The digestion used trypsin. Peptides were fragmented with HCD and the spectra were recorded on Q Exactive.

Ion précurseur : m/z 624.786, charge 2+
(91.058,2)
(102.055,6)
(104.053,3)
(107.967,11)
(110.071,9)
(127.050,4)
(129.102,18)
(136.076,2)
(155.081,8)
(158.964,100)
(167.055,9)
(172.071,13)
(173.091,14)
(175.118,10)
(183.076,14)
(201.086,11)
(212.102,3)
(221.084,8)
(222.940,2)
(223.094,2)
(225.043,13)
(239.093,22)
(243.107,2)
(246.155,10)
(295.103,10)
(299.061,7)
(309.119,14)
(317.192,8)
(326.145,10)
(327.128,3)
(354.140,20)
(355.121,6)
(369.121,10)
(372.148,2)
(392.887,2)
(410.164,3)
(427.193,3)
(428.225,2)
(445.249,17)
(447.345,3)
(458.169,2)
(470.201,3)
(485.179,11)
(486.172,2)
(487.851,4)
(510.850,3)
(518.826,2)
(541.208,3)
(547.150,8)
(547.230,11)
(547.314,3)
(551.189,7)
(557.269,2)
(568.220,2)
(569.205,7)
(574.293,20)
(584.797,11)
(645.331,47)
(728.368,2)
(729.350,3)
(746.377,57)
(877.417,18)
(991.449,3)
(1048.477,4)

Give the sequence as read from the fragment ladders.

The neutral mass is 1247.557 Da for the 2+ precursor at m/z 624.786.

y series, C-terminal residue first, counted from water plus a proton (19.018):
y1 175.118: +156.100 = R
y2 246.155: +71.037 = A
y3 317.192: +71.037 = A
y4 445.249: +128.057 = Q
y5 574.293: +129.044 = E
y6 645.331: +71.038 = A
y7 746.377: +101.046 = T
y8 877.417: +131.040 = M
y9 991.449: +114.032 = N
y10 1048.477: +57.028 = G
Step from the final y ion to the whole peptide (MH+): 200.09 = a gap that may be A + E (this step gives no order)

b series, read from the N-terminus, beginning at a proton (1.007):
b2 201.086: +200.079 = a gap that may be A + E, or C + P (this step gives no order)
b4 372.148: +171.062 = a gap that may be G + N (this step gives no order)

Together the steps give [gap 200.079]GNMTAEQAAR, with each open stretch written as its mass.

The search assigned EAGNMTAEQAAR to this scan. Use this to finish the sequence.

- EA: calculated 200.080, observed 200.079
Calculated mass 1247.556 Da; observed 1247.557 Da.

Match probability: 0.99
Annotation: 102.06 a1; 104.05 imm M; 172.07 internal GN; 173.09 a2; 175.12 y1; 183.08 b2-H2O; 201.09 b2; 243.11 internal AGN; 246.16 y2; 317.19 y3; 354.14 b4-H2O; 355.12 b4-NH3; 372.15 b4; 428.23 y4-NH3; 445.25 y4; 485.18 b5-H2O; 557.27 y5-NH3; 574.29 y5; 645.33 y6; 728.37 y7-H2O; 729.35 y7-NH3; 746.38 y7; 877.42 y8; 991.45 y9; 1048.48 y10